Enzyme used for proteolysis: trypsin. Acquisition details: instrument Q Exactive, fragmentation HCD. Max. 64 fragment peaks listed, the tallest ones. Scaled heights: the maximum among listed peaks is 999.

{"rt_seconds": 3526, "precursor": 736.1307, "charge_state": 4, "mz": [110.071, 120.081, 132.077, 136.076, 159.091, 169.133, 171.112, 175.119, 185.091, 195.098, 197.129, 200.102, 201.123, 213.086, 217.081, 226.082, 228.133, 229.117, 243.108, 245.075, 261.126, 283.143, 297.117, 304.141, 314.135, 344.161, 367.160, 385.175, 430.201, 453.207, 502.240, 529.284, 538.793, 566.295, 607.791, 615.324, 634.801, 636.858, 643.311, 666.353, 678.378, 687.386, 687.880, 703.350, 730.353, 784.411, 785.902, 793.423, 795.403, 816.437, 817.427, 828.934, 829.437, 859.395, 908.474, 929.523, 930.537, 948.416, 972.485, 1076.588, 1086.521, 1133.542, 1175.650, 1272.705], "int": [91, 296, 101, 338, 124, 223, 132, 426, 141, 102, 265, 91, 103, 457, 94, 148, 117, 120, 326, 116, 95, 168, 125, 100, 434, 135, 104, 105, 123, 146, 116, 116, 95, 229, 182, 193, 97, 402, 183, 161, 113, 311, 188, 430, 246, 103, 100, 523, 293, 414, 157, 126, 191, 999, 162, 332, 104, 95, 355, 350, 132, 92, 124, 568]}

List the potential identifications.
RM[+15.9949]PTLDEINQAAPDTPVFILHLYDR
Estimated probability: 99%

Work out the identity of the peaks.
H immonium at 110.071; F immonium at 120.081; Y immonium at 136.076; internal PV-CO at 169.133; y1 at 175.119; internal PD-CO at 185.091; internal PV at 197.129; internal QA at 200.102; internal LD-CO at 201.123; internal PD at 213.086; internal DT at 217.081; internal IN at 228.133; internal LD at 229.117; b4-NH3^2 at 243.108; internal DE at 245.075; b2 at 304.141; internal PDT at 314.135; b7^2 at 430.201; y3 at 453.207; b4 at 502.240; y13^3 at 529.284; y8^2 at 538.793; y4 at 566.295; b10^2 at 607.791; b5 at 615.324; b11-NH3^2 at 634.801; y10^2 at 636.858; b11^2 at 643.311; b6-CH4SO at 666.353; y11-H2O^2 at 678.378; y11^2 at 687.386; y5 at 703.350; b6 at 730.353; y13-H2O^2 at 784.411; y13^2 at 793.423; b7-CH4SO at 795.403; y6 at 816.437; y14^2 at 828.934; y14^2 M+1 at 829.437; b7 at 859.395; y7 at 929.523; b8 at 972.485; y8 at 1076.588; b9 at 1086.521; y9 at 1175.650; y10 at 1272.705

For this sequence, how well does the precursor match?
The calculated m/z is 736.1274, so the error is +4.5 ppm.

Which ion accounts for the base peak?
m/z 859.395, ion b7, the first 7 residues (RMPTLDE), charge 1+.